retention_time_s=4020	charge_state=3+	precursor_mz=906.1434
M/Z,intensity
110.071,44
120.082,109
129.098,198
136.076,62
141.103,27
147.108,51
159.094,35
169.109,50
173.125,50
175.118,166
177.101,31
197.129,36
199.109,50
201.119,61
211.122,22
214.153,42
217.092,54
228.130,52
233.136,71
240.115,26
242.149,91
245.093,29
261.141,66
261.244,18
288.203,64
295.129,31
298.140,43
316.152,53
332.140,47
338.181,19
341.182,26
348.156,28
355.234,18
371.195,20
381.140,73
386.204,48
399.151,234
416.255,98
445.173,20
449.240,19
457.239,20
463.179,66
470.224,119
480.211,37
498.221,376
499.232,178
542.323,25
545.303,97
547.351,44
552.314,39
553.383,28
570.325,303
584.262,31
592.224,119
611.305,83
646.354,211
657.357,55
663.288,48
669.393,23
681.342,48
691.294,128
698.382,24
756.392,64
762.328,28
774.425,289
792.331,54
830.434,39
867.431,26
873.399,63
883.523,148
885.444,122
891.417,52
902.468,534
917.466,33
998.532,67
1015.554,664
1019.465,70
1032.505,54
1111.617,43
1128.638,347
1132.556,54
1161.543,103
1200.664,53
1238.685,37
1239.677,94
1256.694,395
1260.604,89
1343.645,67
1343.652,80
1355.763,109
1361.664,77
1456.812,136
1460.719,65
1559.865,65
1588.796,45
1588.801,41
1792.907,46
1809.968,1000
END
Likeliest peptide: GAKELAPYSDEVTVQILQQTEQLR (99%)
Modifications: none
Molecular formula: C118H194N32O41
Backbone bonds with an ion: 18 of 23
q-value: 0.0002
Ions assigned: 136.076 = Imm-Y | 175.118 = y(1) | 214.153 = QI-CO internal | 242.149 = QI internal | 288.203 = y(2) | 348.156 = PYS internal | 355.234 = QIL internal | 371.195 = EQL internal | 386.204 = b(4) | 416.255 = y(3) | 463.179 = PYSD internal | 545.303 = y(4) | 552.314 = b(6)-H2O | 570.325 = b(6) | 592.224 = PYSDE internal | 646.354 = y(5) | 669.393 = y(11)-H2O++ | 681.342 = b(13)++ | 691.294 = PYSDEV internal | 756.392 = y(6)-H2O | 774.425 = y(6) | 830.434 = b(8) | 885.444 = y(7)-NH3 | 902.468 = y(7) | 917.466 = b(9) | 998.532 = y(8)-NH3 | 1015.554 = y(8) | 1032.505 = b(10) | 1111.617 = y(9)-NH3 | 1128.638 = y(9) | 1161.543 = b(11) | 1238.685 = y(10)-H2O | 1239.677 = y(10)-NH3 | 1256.694 = y(10) | 1260.604 = b(12) | 1343.645 = b(13)-H2O | 1355.763 = y(11) | 1361.664 = b(13) | 1456.812 = y(12) | 1460.719 = b(14) | 1588.796 = b(15)

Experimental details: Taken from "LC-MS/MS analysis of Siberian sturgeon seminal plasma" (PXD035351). The material is from Acipenser baerii. The sample: material: seminal plasma; treatment: LH-RH injection. Proteins were subjected to digestion with trypsin. The peptides were measured on Orbitrap Exploris 480.